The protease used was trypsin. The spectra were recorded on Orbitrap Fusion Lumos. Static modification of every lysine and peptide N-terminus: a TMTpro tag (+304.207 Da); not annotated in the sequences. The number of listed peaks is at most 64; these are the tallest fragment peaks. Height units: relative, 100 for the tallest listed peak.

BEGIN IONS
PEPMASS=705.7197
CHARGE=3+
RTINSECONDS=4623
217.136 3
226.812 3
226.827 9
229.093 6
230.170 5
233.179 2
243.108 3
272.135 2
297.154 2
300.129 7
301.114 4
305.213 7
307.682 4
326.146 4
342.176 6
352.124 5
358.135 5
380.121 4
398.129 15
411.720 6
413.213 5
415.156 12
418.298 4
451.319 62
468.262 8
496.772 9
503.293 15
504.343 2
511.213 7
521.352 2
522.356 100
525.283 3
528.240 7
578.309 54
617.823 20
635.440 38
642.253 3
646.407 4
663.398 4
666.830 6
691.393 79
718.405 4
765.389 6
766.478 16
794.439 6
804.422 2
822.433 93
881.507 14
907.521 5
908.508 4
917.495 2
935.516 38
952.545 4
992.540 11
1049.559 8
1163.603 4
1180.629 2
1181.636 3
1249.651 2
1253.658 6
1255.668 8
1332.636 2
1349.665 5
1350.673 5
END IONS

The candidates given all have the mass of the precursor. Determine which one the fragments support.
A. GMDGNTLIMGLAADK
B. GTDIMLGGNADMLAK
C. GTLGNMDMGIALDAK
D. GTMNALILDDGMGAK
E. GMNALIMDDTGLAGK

Choice B (GTDIMLGGNADMLAK).

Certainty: 99%
Assignments: 451.32 y1; 522.36 y2; 635.44 y3; 766.48 y4; 881.51 y5; 952.55 y6; 1180.63 y9; 578.31 b3; 691.39 b4; 822.43 b5; 935.52 b6; 992.54 b7; 1049.56 b8; 1163.60 b9; 1349.67 b11; 504.34 y2-H2O; 468.26 y6-NH3++; 525.28 y7-NH3++; 804.42 b5-H2O; 1332.64 b11-NH3; 663.40 a4; 794.44 a5; 907.52 a6; 229.09 GGN internal; 243.11 GNA internal; 300.13 GGNA internal; 301.11 NAD internal; 342.18 LGGN internal; 358.14 GNAD internal; 305.21 cleaved tag; 1181.64 y9 isotope; 1350.67 b11 isotope